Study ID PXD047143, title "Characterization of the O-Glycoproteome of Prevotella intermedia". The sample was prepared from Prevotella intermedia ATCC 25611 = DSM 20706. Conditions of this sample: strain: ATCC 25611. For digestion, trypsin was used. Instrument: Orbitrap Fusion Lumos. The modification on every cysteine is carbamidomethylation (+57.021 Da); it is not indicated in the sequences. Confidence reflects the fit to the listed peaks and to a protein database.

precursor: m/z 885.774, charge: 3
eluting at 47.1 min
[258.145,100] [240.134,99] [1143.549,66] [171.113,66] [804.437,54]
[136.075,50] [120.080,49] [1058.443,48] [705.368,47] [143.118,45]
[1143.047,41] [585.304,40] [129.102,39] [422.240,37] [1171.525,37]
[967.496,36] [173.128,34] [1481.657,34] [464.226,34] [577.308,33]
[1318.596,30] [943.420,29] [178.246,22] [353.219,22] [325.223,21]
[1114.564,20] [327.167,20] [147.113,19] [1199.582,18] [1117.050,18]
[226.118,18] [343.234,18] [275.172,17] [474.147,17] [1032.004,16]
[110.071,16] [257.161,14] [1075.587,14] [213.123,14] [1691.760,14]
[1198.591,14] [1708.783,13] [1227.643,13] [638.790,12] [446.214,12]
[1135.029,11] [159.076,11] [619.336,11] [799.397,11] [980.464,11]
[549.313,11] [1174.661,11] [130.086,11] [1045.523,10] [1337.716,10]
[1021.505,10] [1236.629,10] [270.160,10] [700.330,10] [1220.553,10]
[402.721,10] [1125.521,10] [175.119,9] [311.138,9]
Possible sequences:
* VASIPQTHIQVYFIDNEDYFQK (confidence 99%)
Modifications: none; Elemental formula: C123H179N29O37; Theoretical neutral mass: 2654.3017 Da; Intensity explained: 73%; Backbone bonds with an ion: 15 of 21; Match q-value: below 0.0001; Measured neutral mass: 2654.300 Da; Order taken from the database: V1-A2, P5-I9, N16-E17
Assignments: 258.15 b3, 240.13 b3-H2O, 1143.55 y18 2+ M+1, 171.11 b2, 136.08 immonium Y, 120.08 immonium F, 1058.44 y8, 705.37 int PQTHIQ, 143.12 a2, 1143.05 y18 2+, 585.30 y4, 129.10 y1-H2O, 422.24 y3, 1171.53 y9, 1481.66 y11, 464.23 int PQTH, 577.31 int PQTHI, 1318.60 y10, 943.42 y7, 353.22 b4-H2O, 327.17 int PQT, 147.11 y1, 1199.58 y19 2+, 226.12 int PQ, 275.17 y2, 474.15 int DNED, 110.07 immonium H, 257.16 y2-H2O, 1075.59 b10, 1691.76 y13-NH3, 1708.78 y13, 159.08 int AS, 1174.66 b11, 130.09 y1-NH3, 1337.72 b12, 700.33 y5, 311.14 int YF